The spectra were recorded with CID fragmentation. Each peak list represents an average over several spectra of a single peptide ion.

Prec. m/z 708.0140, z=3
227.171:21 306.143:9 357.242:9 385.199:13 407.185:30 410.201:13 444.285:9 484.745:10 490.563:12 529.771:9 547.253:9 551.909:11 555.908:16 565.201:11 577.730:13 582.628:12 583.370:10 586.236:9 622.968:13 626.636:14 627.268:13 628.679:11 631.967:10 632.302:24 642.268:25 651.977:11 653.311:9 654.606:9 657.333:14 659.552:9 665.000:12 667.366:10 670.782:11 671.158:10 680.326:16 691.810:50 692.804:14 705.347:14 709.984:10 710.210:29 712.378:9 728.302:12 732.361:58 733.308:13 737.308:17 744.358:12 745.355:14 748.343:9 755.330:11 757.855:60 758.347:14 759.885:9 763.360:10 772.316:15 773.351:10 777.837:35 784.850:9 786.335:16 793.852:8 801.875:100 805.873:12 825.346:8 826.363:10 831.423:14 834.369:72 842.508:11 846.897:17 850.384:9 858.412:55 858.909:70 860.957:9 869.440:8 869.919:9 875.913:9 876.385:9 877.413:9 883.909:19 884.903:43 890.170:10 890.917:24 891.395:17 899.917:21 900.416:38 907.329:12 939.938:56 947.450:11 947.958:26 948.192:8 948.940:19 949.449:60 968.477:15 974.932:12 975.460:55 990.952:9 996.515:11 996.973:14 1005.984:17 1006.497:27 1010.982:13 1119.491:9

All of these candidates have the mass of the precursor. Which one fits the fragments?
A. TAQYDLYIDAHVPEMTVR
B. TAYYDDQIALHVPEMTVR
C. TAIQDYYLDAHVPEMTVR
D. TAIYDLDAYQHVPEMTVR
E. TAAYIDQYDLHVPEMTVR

E: TAAYIDQYDLHVPEMTVR.

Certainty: high, 99%
Peak labels: int(AAY) (306.143); b4 (407.185); y8++ (484.745); y11++ (680.326); y6 (732.361); b13++ (744.358); b7-H2O (745.355); b7 (763.360); y13++ (801.875); y7 (831.423); y14++ (858.412); y14++ M+1 (858.909); y15++ (939.938); y8 (968.477); y16++ (975.460); y17++ (1010.982)